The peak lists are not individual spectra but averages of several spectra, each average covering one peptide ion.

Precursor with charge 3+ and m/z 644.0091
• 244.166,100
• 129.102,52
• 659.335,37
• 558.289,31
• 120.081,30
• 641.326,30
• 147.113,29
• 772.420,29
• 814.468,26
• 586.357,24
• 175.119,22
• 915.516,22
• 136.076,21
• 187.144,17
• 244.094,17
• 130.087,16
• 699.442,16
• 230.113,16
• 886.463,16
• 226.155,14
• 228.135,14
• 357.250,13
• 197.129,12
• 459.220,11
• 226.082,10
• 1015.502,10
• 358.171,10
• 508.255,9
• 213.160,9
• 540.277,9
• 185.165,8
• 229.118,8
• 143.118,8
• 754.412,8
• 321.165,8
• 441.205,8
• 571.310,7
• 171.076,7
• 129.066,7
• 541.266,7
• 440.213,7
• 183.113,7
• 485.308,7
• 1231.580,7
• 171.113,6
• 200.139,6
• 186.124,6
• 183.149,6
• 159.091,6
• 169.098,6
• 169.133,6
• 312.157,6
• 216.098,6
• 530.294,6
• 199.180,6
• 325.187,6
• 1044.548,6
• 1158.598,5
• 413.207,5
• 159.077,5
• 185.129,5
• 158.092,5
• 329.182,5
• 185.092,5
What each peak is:
y1 +K 147.113
y2 +P 244.166
y3 +I 357.250
y4 +Q 485.308
y5 +T 586.357
y6 +L 699.442
y7 +D 814.468
y8 +T 915.516
y9 +E 1044.548
y10 +N 1158.598
b2 +KG 186.124
b4 +GD 358.171
b5 +T 459.220
b5^2+ 230.113
b6 +V 558.289
b7 +T 659.335
b8 +L 772.420
b9 +N 886.463
b10 +E 1015.502
b10^2+ 508.255
b12 +TD 1231.580
y1-18 129.102
y1-17 130.087
y2-18 226.155
b2-17 169.098
b4-17^2+ 171.076
b5-18 441.205
b6-18 540.277
b6-17 541.266
b7-18 641.326
b7-18^2+ 321.165
b8-18 754.412
a6 530.294
internal LN-28 200.139
internal NE-28 216.098
internal NE-18 226.082
internal LN 228.135
internal DL 229.118
internal NE 244.094
internal TLN 329.182
Call: KGGDTVTLNETDLTQIPK (prob. 0.99)
Molecular formula: C82H140N22O31
Bonds covered: 15 of 17
From protein: Acid stress chaperone HdeB (hdeB, P0AET2)
Position in protein: 65-82
Taxon: Escherichia coli

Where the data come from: This one is from Escherichia coli. Fragmented using HCD.